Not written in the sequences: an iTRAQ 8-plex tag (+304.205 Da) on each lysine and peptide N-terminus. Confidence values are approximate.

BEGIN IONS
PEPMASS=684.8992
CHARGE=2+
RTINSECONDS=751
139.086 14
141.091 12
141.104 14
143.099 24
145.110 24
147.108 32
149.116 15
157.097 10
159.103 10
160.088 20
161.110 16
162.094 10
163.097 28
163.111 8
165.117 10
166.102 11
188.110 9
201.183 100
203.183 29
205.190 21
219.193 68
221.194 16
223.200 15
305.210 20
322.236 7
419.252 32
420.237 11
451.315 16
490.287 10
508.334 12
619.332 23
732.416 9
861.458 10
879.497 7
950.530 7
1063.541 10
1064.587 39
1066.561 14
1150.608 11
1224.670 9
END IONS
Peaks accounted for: 451.32 is y1 | 508.33 is y2 | 879.50 is y5 | 950.53 is y6 | 419.25 is b1 | 490.29 is b2 | 619.33 is b3 | 732.42 is b4 | 861.46 is b5 | 305.21 is whole tag
Top candidate: NAEIEGK
Confidence: secure, 99%
Mods: only the fixed ones
Calculated mass: 1367.7870 Da
Precursor error: -2.3 ppm
Share of listed intensity explained: 19%
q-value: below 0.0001
Species: Acanthochromis polyacanthus
Observed mass: 1367.784 Da
Residues whose order the peaks leave open: none

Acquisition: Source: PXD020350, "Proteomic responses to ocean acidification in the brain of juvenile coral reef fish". The biological source of the sample is Acanthochromis polyacanthus. The digest was prepared with trypsin. Analysis was carried out on Q Exactive HF.